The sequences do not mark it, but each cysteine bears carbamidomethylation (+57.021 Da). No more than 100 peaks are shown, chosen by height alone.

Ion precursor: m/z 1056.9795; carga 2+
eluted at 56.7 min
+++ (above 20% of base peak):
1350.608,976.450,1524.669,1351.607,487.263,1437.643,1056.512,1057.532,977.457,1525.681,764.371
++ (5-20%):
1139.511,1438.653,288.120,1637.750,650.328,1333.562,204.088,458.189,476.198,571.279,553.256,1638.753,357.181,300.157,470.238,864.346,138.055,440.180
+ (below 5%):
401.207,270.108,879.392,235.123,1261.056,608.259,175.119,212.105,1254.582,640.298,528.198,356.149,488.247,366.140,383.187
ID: TSTGELSSPNYPDNYPTNR (prob. 0.99)
Modified residues: none
Elemental formula: C89H133N25O35
Theoretical neutral mass: 2111.9396 Da
Mass error: +2.3 ppm
Intensity explained: 78%
Cleavages seen: 11 of 18
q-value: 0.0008
Source protein: Cubilin (cubn, A0A8M9PME6)
Position in protein: 1064-1082
Taxon: Danio rerio
Neutral mass: 2111.944 Da
Fragment matches: y1 = 175.119; y4 = 487.263; y5 = 650.328; y6 = 764.371; y7 = 879.392; y8 = 976.450; y9 = 1139.511; y11 = 1350.608; y12 = 1437.643; y13 = 1524.669; y14 = 1637.750; b5 = 476.198; y4-17 = 470.238; b5-18 = 458.189; b6-18 = 571.279; int. PN = 212.105; int. TGE-18 = 270.108; int. TGE = 288.120; int. GEL = 300.157; int. TGEL = 401.207; y8 isotope = 977.457; y11 isotope = 1351.607; y12 isotope = 1438.653; y13 isotope = 1525.681; y14 isotope = 1638.753

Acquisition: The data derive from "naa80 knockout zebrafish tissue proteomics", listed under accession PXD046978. The sample was obtained from Danio rerio. Sample conditions: material: gut; genotype: wild type. Enzyme used for proteolysis: trypsin. Tandem mass spectra were obtained on Orbitrap Exploris 480 by means of HCD fragmentation.